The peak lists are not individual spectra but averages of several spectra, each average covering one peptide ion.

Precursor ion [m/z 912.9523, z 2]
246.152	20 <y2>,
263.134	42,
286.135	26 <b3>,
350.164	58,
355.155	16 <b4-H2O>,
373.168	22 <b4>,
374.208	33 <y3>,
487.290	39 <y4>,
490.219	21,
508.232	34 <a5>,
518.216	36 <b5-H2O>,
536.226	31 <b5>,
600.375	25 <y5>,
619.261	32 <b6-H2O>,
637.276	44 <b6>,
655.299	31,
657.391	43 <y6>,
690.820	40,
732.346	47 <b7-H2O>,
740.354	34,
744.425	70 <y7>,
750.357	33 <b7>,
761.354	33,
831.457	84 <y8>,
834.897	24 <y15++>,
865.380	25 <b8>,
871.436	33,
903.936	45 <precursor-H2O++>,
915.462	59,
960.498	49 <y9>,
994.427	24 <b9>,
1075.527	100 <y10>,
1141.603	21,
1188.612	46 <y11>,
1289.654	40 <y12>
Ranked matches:
1. GVESYTLDESSGLLQAR, probability 0.99
Modifications: none; Cleavages seen: 14 of 16; Order taken from the database: G1-V2, A16-R17

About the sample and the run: Sample species: Zea mays. Frag. method: CID.